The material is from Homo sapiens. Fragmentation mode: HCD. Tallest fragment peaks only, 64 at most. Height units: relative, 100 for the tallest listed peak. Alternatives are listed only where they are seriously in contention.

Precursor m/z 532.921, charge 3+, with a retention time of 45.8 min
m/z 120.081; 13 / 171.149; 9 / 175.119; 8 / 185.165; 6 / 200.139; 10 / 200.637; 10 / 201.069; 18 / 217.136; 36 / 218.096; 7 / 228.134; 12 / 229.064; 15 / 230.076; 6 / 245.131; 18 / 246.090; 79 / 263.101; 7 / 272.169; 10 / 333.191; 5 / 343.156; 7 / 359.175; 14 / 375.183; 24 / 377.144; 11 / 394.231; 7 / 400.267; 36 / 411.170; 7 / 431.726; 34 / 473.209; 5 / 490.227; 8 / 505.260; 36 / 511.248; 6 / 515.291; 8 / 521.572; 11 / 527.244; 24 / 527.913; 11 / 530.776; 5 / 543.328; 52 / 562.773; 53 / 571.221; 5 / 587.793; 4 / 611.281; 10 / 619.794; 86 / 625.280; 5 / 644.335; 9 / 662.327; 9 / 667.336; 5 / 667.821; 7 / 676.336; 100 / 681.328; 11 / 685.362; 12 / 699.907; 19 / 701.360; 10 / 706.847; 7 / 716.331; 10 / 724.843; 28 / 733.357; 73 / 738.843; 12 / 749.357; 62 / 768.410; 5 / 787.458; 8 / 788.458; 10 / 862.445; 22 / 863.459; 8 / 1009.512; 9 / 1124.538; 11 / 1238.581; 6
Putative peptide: MNLNDFISM[Oxidation]DPKVG (0.90)
Modified residues: oxidation on M9; Explained intensity: 70%; Bond coverage: 10 of 13; Order not fixed by the main ion series: P11-G14
Peak identities: y4+ (400.267); y5+ (515.291); y6+ (662.327); y7+ (749.357); y7++ (375.183); y8+ (862.445); y8++ (431.726); y9+ (1009.512); y9++ (505.260); y10+ (1124.538); y10++ (562.773); y11+ (1238.581); y11++ (619.794); y12++ (676.336); y13++ (733.357); b2+ (246.090); b3+ (359.175); y7-CH4SO+ (685.362); y10-CH4SO++ (530.776); y11-CH4SO++ (587.793); y11-NH3++ (611.281); y12-CH4SO++ (644.335); y12-H2O++ (667.336); y12-NH3++ (667.821); y13-CH4SO++ (701.360); y13-NH3++ (724.843); b2-NH3+ (229.064); b5-NH3+ (571.221); a2+ (218.096); precursor-NH3+++ (527.244); int. NL-CO (200.139); int. NL (228.134); Imm-F (120.081)